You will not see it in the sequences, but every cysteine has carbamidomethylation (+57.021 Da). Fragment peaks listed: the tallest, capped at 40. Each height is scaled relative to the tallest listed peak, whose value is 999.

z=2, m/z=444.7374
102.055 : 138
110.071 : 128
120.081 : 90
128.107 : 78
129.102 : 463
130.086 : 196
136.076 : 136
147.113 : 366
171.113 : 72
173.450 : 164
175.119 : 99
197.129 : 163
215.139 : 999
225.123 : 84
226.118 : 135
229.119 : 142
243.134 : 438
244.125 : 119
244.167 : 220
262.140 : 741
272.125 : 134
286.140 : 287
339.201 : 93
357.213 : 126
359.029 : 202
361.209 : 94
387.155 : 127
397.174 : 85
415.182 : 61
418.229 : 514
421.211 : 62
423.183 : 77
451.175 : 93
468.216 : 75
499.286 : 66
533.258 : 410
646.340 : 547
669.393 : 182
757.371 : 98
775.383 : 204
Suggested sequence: LEIDGVDK - tentative, 50% or IEIDGVDK - tentative, 50%
Mass alone cannot separate the I and L versions.
Assigned peaks (top candidate):
- E immonium, 102.055
- y_1-H2O, 129.102
- y_1-NH3, 130.086
- y_1, 147.113
- a_2, 215.139
- b_2-H2O, 225.123
- internal ID, 229.119
- b_2, 243.134
- y_2, 262.140
- internal DGV, 272.125
- internal IDG, 286.140
- y_3, 361.209
- internal EIDG, 415.182
- y_4, 418.229
- y_5, 533.258
- y_6, 646.340
- y_7-H2O, 757.371
- y_7, 775.383

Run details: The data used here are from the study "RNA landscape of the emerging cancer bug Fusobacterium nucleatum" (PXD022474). The sample material stems from Fusobacterium nucleatum subsp. nucleatum ATCC 23726. The protease used was trypsin. Instrument: Orbitrap Fusion, HCD.